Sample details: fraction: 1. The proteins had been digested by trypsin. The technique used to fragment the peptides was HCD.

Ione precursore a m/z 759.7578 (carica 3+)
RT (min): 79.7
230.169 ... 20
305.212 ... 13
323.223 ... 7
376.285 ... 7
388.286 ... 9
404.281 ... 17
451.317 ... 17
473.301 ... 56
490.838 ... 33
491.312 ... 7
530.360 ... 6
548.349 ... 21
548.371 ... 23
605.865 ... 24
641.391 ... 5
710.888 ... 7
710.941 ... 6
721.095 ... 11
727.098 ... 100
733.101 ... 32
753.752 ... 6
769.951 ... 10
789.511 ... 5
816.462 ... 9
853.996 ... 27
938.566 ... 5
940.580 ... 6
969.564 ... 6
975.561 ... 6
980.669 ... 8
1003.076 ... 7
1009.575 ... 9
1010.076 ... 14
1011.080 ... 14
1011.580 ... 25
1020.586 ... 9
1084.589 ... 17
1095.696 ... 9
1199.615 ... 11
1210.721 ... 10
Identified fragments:
  451.32 y1
  548.37 y2
  980.67 y3
  490.84 y3++
  1095.70 y4
  548.35 y4++
  1210.72 y5
  605.87 y5++
  769.95 y9++
  854.00 y11++
  404.28 b1
  530.36 y2-H2O
  473.30 b2-H3PO4
  641.39 b4-H3PO4
  969.56 b8-H3PO4
  1084.59 b9-H3PO4
  1199.62 b10-H3PO4
  816.46 b11-H3PO4++
  376.29 a1
  727.10 precursor-H3PO4+++
  753.75 precursor-H2O+++
  305.21 cleaved tag
Top hit: [TMTpro]-VS[Phospho]PAGGTLDDK[TMTpro]PK[TMTpro]
Confidence in the match: 0.98
Molecular formula: C79[13C]21H169N18[15N]6O32P
Calculated mass: 2276.2599 Da
Share of listed intensity explained: 69%
Backbone bonds with an ion: 8 of 12
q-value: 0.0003
Neutral mass: 2276.252 Da
Residues the ladder does not order: P3-A4, G5-L8